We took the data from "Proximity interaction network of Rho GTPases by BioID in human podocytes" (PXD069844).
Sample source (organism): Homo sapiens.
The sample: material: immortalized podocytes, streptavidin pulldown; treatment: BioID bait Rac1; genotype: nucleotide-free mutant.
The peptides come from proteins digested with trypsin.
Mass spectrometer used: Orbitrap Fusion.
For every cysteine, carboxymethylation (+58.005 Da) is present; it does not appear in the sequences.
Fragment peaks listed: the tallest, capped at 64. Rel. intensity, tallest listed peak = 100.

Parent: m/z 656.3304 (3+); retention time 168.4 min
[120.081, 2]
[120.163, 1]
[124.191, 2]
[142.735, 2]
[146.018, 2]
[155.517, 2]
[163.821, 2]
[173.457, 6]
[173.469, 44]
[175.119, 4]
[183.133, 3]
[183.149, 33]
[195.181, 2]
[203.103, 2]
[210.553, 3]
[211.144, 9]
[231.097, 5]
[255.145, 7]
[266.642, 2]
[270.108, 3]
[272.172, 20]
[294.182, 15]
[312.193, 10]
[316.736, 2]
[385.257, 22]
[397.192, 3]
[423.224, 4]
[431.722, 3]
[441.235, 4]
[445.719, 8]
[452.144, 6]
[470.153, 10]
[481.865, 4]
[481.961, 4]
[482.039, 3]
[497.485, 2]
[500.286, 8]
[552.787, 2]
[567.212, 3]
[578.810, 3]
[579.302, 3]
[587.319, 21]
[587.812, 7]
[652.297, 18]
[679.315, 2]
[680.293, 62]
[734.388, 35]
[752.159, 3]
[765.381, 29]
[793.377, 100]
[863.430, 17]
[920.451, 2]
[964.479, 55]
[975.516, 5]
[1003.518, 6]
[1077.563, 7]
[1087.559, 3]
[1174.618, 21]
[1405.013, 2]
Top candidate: none found
Precursor neutral mass: 1965.969 Da